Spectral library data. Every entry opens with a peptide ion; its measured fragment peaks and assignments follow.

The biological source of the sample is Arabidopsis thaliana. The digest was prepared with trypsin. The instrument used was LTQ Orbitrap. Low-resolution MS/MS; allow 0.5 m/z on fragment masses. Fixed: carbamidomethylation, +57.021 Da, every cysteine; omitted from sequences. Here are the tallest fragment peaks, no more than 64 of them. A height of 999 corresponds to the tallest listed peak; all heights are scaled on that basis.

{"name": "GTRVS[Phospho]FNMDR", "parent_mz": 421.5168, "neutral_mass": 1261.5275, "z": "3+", "mass_to_charge": [175.17, 268.21, 290.11, 315.52, 341.78, 343.13, 364.05, 372.21, 372.88, 376.09, 377.43, 383.22, 388.95, 400.49, 403.14, 404.14, 409.85, 411.81, 414.26, 438.50, 474.83, 535.48, 552.88], "RelativeIntensity": [15, 11, 25, 31, 21, 12, 43, 12, 75, 38, 36, 296, 999, 29, 20, 11, 37, 11, 19, 21, 16, 27, 41], "ion": ["", "", "y2", "", "y5²⁺", "", "", "", "b7-H3PO4²⁺", "", "", "", "p-H3PO4³⁺", "", "y3-H2O", "", "", "", "", "b8-H3PO4²⁺", "", "", "y8²⁺"]}
Est. probability: 98%

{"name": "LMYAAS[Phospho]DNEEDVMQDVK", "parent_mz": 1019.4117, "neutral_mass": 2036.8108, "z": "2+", "mass_to_charge": [489.24, 490.30, 552.33, 553.46, 620.34, 621.34, 719.39, 734.42, 766.90, 806.27, 815.91, 834.33, 835.29, 847.84, 848.74, 862.34, 888.29, 897.29, 897.99, 961.72, 962.47, 963.54, 966.14, 970.59, 971.43, 977.42, 985.96, 986.88, 990.53, 1001.92, 1092.57, 1106.41, 1206.54, 1223.51, 1302.01, 1319.38, 1320.40, 1321.43, 1400.39, 1418.50, 1419.37, 1451.40, 1452.24, 1461.54, 1462.55, 1471.73, 1488.54, 1489.53, 1532.44, 1533.50, 1549.36, 1550.47, 1559.54, 1560.39, 1580.63, 1630.49, 1631.65, 1678.41, 1694.54, 1792.48, 1793.41, 1794.58, 1891.45, 1892.48], "RelativeIntensity": [31, 19, 18, 16, 109, 27, 41, 18, 24, 27, 18, 56, 17, 17, 129, 21, 18, 71, 33, 170, 72, 41, 32, 999, 89, 16, 29, 16, 108, 32, 30, 43, 68, 17, 16, 17, 106, 59, 16, 17, 25, 26, 29, 57, 42, 18, 56, 40, 16, 17, 36, 30, 29, 16, 18, 18, 20, 17, 18, 30, 37, 18, 32, 20], "ion": ["y4", "", "", "", "y5", "y5+i", "y6", "b7-H3PO4", "y14-H3PO4²⁺", "", "", "y7", "y7+i", "", "y15-H3PO4²⁺", "", "", "y15²⁺", "", "", "", "", "", "p-H3PO4²⁺", "", "b9-H3PO4", "", "", "", "", "y9", "b10-H3PO4", "y10", "", "", "b11", "b12-H3PO4", "", "", "b12", "", "b13-H3PO4", "b13-H3PO4+i", "y13-H3PO4", "y13-H3PO4+i", "", "y12", "y12+i", "", "", "b13", "b13+i", "y13", "y13+i", "", "", "", "", "b15-H3PO4", "b15", "", "", "", ""]}
Est. probability: 99%

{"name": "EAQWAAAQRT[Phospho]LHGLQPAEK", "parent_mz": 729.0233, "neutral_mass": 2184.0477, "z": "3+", "mass_to_charge": [302.08, 359.26, 387.35, 429.22, 440.28, 444.22, 497.02, 510.17, 526.09, 528.28, 529.31, 568.21, 619.99, 624.39, 641.24, 656.59, 658.32, 662.47, 670.59, 671.62, 679.22, 680.05, 684.77, 690.63, 696.02, 696.64, 699.44, 700.31, 702.59, 708.65, 710.22, 711.07, 713.36, 715.94, 717.14, 742.27, 751.64, 756.25, 764.83, 787.20, 796.68, 800.36, 801.11, 807.36, 830.28, 831.41, 835.89, 836.56, 862.42, 863.13, 871.28, 872.18, 879.76, 880.46, 910.25, 928.24, 929.23, 930.25, 946.96, 971.17, 1011.31, 1020.21, 1041.26, 1042.49], "RelativeIntensity": [38, 62, 41, 42, 159, 68, 130, 41, 54, 146, 49, 62, 41, 39, 48, 41, 75, 47, 152, 62, 243, 243, 104, 999, 129, 665, 57, 37, 58, 37, 79, 43, 82, 77, 202, 43, 129, 57, 66, 123, 110, 82, 70, 50, 42, 41, 69, 62, 130, 48, 180, 47, 103, 94, 43, 632, 355, 66, 60, 43, 63, 72, 173, 68], "ion": ["", "", "", "", "y8²⁺", "y4", "y9²⁺", "", "", "", "", "b5-H2O", "", "", "", "", "", "", "", "", "", "", "", "", "", "p-H3PO4³⁺", "", "", "", "", "", "", "b12-H2O²⁺", "y13-H3PO4²⁺", "", "", "y14-H3PO4²⁺", "", "", "y15-H3PO4²⁺", "", "y14²⁺", "", "b14²⁺", "", "", "y15²⁺", "", "y8-NH3 or b15-H2O²⁺", "", "b16-H3PO4²⁺ or b15²⁺", "", "", "", "", "", "", "", "", "b18-H3PO4²⁺", "", "", "", ""]}
Est. probability: 99%